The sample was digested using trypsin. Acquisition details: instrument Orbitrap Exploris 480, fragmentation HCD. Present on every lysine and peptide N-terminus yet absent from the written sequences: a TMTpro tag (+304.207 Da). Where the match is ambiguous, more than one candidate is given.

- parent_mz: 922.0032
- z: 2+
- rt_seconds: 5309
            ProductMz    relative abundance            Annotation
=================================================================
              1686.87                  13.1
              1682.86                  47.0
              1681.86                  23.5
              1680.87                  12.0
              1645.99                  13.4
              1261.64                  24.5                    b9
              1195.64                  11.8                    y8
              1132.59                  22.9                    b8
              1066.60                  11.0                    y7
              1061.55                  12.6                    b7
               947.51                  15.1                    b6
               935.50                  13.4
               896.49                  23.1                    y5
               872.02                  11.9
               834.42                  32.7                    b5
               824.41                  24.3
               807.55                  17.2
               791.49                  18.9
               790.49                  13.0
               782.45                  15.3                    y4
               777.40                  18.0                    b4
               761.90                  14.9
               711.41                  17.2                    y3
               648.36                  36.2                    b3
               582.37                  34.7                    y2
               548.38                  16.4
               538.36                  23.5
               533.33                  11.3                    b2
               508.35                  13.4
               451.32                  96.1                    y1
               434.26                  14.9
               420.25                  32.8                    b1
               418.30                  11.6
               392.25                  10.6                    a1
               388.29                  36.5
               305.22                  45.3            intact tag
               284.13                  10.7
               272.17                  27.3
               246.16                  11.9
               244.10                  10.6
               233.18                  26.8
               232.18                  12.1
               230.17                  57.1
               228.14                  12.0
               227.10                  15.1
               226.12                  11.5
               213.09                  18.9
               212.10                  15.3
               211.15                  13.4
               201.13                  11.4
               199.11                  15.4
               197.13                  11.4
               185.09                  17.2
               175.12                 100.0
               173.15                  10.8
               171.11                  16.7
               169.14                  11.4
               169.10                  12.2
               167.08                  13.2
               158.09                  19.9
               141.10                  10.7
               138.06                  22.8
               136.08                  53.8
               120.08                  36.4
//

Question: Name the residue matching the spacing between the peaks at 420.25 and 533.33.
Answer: Peak-to-peak difference 113.08; matches leucine or isoleucine (L/I), residue mass 113.08.

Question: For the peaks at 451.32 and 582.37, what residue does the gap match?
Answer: That is a gap of 131.05, so it matches methionine (M) (residue mass 131.04).

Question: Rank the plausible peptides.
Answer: DLDEGINAEMK (firm)

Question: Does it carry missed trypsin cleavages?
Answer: No missed sites.